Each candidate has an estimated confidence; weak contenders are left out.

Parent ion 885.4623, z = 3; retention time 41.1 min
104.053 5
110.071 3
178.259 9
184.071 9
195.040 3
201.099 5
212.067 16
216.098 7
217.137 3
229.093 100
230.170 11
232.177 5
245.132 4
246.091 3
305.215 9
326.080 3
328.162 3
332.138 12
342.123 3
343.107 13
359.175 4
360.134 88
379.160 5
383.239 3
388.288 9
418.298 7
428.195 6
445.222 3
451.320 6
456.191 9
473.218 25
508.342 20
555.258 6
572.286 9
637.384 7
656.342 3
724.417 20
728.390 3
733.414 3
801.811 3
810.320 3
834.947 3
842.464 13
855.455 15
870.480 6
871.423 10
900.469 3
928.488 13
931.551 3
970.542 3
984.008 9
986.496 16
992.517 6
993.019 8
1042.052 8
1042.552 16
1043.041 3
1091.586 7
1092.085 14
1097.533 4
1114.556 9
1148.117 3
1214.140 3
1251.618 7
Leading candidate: NNMIVVQGDK[TMTpro]HQMMSEGK[TMTpro], almost certain
PTMs: a TMTpro tag on K10 and a TMTpro tag on K18
Calculated mass: 2653.3635 Da
Matched intensity: 82%
Bond coverage: 15 of 17
Taxon: Mus musculus
Measured neutral mass: 2653.365 Da
Assignments:
- b2, 229.09
- b3, 360.13
- b4, 473.22
- y4, 724.42
- y2, 508.34
- b2-NH3, 212.07
- y13^2 isotope, 1042.55
- y6, 986.50
- y5, 855.46
- y14^2 isotope, 1092.09
- y9^2, 842.46
- b3-NH3, 343.11
- y11^2, 928.49
- a3, 332.14
- b5, 572.29
- tag ion, 305.22
- b4-NH3, 456.19
- y12-NH3^2, 984.01
- y7, 1114.56
- y12^2 isotope, 993.02
- y13^2, 1042.05
- y14^2, 1091.59
- y3, 637.38
- y8, 1251.62
- y1, 451.32
- b5-NH3, 555.26
- y12^2, 992.52
- a2, 201.10
- Imm-M, 104.05
- int. NMI, 359.18
- y7-NH3, 1097.53
- int. MI, 245.13
- b13^2, 900.47
- y15^2, 1148.12
- b3-H2O, 342.12
- a4, 445.22
- b12^2, 834.95
- int. MI-CO, 217.14
- Imm-H, 110.07
- int. NM, 246.09
- int. QGDK[TMTpro], 733.41

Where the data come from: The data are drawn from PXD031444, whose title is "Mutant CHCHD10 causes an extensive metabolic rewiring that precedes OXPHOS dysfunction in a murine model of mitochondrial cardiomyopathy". Organism of origin: Mus musculus. Sample conditions: material: heart. The peptides result from digestion with trypsin. Acquisition details: instrument Orbitrap Fusion Lumos, fragmentation HCD.